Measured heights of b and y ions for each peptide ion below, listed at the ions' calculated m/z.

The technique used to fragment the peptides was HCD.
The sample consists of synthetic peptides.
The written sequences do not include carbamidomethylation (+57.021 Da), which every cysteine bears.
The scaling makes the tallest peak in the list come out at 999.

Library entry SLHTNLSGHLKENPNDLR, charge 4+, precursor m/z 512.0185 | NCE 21
201.1234 147 b2
288.2030 753 y2
307.6665 275 y5 2+
338.1823 199 b3
403.2299 74 y3
412.5546 69 y10 3+
460.5724 99 y12 3+
474.2383 203 b9 2+
477.9161 51 b13 3+
493.2567 565 y8 2+
498.2671 74 y13 3+
517.2729 62 y4
548.2814 72 b15 3+
549.7988 90 y9 2+
569.9639 339 y15 3+
586.6237 999 b16 3+
614.3256 106 y5
615.6503 823 y16 3+
618.3282 98 y10 2+
646.8389 198 y11 2+
666.3569 57 b6
690.3549 109 y12 2+
716.3706 115 b13 2+

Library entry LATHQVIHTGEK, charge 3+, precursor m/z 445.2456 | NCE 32
147.1128 590 y1
185.1284 443 b2
286.1454 226 y5 2+
333.1768 272 y3
434.2245 699 y4
524.7803 999 y9 2+
571.2834 626 y5
575.3042 407 y10 2+
594.3120 144 b11 2+
610.8228 592 y11 2+
650.3621 412 b6
684.3675 345 y6
763.4461 167 b7
783.4359 465 y7
911.4945 565 y8

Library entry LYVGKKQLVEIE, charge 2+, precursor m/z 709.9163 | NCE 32
148.0604 346 y1
261.1445 426 y2
277.1547 999 b2
376.2231 80 b3
390.1871 46 y3
409.2502 14 b7 2+
433.2445 23 b4
465.7922 28 b8 2+
489.2555 13 y4
493.7977 8 y8 2+
515.3264 29 b9 2+
522.3084 23 y9 2+
561.3395 30 b5
571.8426 89 y10 2+
579.8477 180 b10 2+
636.3897 84 b11 2+
653.3743 57 y11 2+
689.4344 36 b6
730.3981 9 y6
817.4930 70 b7
858.4931 34 y7
930.5771 83 b8
986.5881 18 y8
1029.6455 127 b9
1043.6095 110 y9
1142.6780 93 y10
1158.6881 151 b10
1305.7413 8 y11

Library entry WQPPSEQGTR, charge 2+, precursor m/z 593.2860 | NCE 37
175.1190 27 y1
315.1452 92 b2
333.1881 24 y3
387.6907 220 y7 2+
436.2170 453 y8 2+
461.2467 87 y4
590.2892 32 y5
677.3213 124 y6
774.3741 377 y7
871.4268 999 y8

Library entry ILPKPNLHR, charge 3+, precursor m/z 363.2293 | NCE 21
175.1190 21 y1
227.1754 112 b2
312.1779 10 y2
318.6824 60 y5 2+
382.7299 64 y6 2+
425.2619 5 y3
431.2563 999 y7 2+
487.7983 129 y8 2+
539.3049 8 y4
636.3576 604 y5
764.4526 14 y6

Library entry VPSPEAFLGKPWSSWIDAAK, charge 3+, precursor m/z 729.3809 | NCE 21
147.1128 52 y1
218.1499 57 y2
289.1870 31 y3
404.2140 76 y4
513.7845 319 b10 2+
517.2980 115 y5
532.2640 24 y9 2+
562.3110 91 b11 2+
580.7904 999 y10 2+
581.2930 600 b6
655.3506 180 b12 2+
698.8666 169 b13 2+
703.3774 130 y6
742.3826 99 b14 2+
790.4094 258 y7
835.4223 52 b15 2+
841.4454 38 b8
877.4414 299 y8
984.9963 28 b18 2+
1020.5149 45 b19 2+
1026.5619 467 b10
1063.5208 63 y9
1160.5735 281 y10

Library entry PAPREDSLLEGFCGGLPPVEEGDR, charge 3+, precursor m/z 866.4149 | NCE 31
169.0972 33 b2
175.1190 74 y1
347.1674 24 y3
401.1905 71 y7 2+
449.7169 552 y8 2+
476.2100 43 y4
490.2640 23 b9 2+
554.7853 52 b10 2+
583.2960 156 b11 2+
605.2526 40 y5
656.8303 23 b12 2+
666.3206 39 b6
704.3210 30 y6
736.8456 24 b13 2+
753.3526 30 b7
765.3563 24 b14 2+
793.8670 101 b15 2+
801.3737 187 y7
850.4091 19 b16 2+
866.4366 999 b8
898.4265 978 y8
979.5208 102 b9
1011.5106 33 y9
1068.5320 65 y10
1108.5634 144 b10
1125.5535 178 y11
1165.5848 137 b11
1215.0737 21 y22 2+
1285.5841 107 y12
1312.6532 90 b12
1489.6740 27 y14
1586.7268 43 b15
1699.8108 101 b16

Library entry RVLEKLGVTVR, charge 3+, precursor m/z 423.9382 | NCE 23
175.1190 44 y1
237.6554 11 y4 2+
256.1768 13 b2
274.1874 17 y2
313.7029 64 b5 2+
322.7081 250 y6 2+
369.2609 78 b3
370.2449 549 b6 2+
375.2350 206 y3
386.7556 70 y7 2+
398.7556 89 b7 2+
448.2898 73 b8 2+
474.3035 153 y4
498.3035 301 b4
498.8137 15 b9 2+
507.8189 9 y9 2+
531.3250 999 y5
548.3478 16 b10 2+
557.3531 27 y10 2+
626.3984 420 b5
644.4090 220 y6
739.4825 11 b6
772.5040 9 y7